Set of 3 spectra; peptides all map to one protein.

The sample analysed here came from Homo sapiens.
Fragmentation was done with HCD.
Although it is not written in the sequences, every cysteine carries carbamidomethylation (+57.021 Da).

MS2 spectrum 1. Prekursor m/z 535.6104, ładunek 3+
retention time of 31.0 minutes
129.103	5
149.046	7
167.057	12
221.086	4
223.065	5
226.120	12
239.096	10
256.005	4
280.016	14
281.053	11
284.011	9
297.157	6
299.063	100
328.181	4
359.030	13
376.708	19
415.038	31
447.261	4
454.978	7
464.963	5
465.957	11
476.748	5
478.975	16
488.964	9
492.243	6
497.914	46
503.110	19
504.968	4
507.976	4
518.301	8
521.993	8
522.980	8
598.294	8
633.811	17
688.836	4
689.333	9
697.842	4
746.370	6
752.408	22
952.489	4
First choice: IPQAGGEAEPHATAAGK (prob. 99%)
Fragment matches:
* 129.103 = y1-H2O
* 297.157 = int(PQA)
* 328.181 = y7++
* 376.708 = y8++
* 447.261 = y5
* 476.748 = y10++
* 497.914 = y16+++
* 518.301 = y6
* 598.294 = y13++
* 633.811 = y14++
* 688.836 = y15-H2O++
* 689.333 = y15-NH3++
* 697.842 = y15++
* 746.370 = y16++
* 752.408 = y8
* 952.489 = y10

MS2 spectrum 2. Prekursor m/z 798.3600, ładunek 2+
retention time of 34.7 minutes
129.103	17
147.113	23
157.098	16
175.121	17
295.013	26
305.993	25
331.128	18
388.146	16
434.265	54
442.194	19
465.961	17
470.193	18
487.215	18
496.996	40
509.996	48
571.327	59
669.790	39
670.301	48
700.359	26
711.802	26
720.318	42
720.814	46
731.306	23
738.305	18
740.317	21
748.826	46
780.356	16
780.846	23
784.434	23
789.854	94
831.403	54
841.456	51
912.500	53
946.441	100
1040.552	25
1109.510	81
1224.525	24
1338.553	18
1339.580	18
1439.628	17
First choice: VGTNDYDMEHSTVK (prob. 99%)
Fragment matches:
* 129.103 = a2
* 147.113 = y1
* 157.098 = b2
* 331.128 = int(TND)
* 434.265 = y4
* 470.193 = b5-NH3
* 487.215 = b5
* 571.327 = y5
* 669.790 = y11++
* 700.359 = y6
* 711.802 = y12-NH3++
* 720.318 = y12++
* 720.814 = y12++ M+1
* 740.317 = y13-NH3++
* 748.826 = y13++
* 789.854 = parent-NH3++
* 831.403 = y7
* 946.441 = y8
* 1109.510 = y9
* 1224.525 = y10
* 1338.553 = y11
* 1439.628 = y12

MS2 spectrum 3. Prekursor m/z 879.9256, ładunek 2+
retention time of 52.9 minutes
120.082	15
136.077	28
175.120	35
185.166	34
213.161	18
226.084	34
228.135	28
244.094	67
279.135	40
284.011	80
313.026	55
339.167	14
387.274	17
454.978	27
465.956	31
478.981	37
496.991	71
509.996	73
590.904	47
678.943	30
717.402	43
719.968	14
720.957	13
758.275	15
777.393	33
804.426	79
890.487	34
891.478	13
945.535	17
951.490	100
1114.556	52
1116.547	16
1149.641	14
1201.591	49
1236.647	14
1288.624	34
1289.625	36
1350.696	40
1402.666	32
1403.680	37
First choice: ENLNSSYFSSQDVLR (prob. 99%)
Fragment matches:
* 120.082 = Imm-F
* 136.077 = Imm-Y
* 175.120 = y1
* 185.166 = int(VL-CO)
* 213.161 = int(VL)
* 226.084 = b2-H2O
* 228.135 = int(NL)
* 244.094 = b2
* 339.167 = b3-H2O
* 387.274 = y3
* 804.426 = y7
* 951.490 = y8
* 1114.556 = y9
* 1201.591 = y10
* 1288.624 = y11
* 1289.625 = y11 M+1
* 1402.666 = y12
* 1403.680 = y12 M+1

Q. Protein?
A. Zinc finger and BTB domain-containing protein 18 (ZBTB18, Q99592).

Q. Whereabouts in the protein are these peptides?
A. IPQAGGEAEPHATAAGK (194-210), ENLNSSYFSSQDVLR (252-266), VGTNDYDMEHSTVK (285-298).

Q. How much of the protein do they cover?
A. They cover 46 of 522 residues (9%).